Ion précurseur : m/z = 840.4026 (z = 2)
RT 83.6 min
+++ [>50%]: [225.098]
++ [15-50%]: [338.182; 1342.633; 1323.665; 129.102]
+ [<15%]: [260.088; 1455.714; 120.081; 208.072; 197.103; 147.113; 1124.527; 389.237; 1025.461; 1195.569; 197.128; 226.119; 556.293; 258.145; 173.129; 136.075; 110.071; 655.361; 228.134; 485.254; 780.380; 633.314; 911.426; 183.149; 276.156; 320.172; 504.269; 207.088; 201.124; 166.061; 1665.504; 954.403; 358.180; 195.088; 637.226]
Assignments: 147.113 (y1); 276.156 (y2); 389.237 (y3); 504.269 (y4); 633.314 (y5); 780.380 (y6); 911.426 (y7); 1025.461 (y8); 1124.527 (y9); 1195.569 (y10); 1342.633 (y11); 1455.714 (y12); 225.098 (b2); 338.182 (b3); 485.254 (b4); 556.293 (b5); 655.361 (b6); 129.102 (y1-H2O); 258.145 (y2-H2O); 207.088 (b2-H2O); 320.172 (b3-H2O); 197.103 (a2); 110.071 (Imm-H); 120.081 (Imm-F)
Leading candidate: SHIFAVNMFEDIEK, 90%
Modified residues: none
Molecular formula: C76H114N18O23S
Calculated mass: 1678.8025 Da
Precursor mass error: -7.0 ppm
Share of listed intensity explained: 77%
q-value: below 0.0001
Protein: Eukaryotic translation initiation factor 3 subunit B (LOC101267059, A0A3Q7EK17)
Neutral mass: 1678.791 Da
Order not fixed by the main ion series: S1-H2

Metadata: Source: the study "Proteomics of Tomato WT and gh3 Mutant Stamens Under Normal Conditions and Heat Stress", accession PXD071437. Material from Solanum lycopersicum was analysed. Sample conditions: strain: Micro-Tom; material: stamens from 10 mm floral buds. Cleaved with trypsin. The peptides were measured on Q Exactive.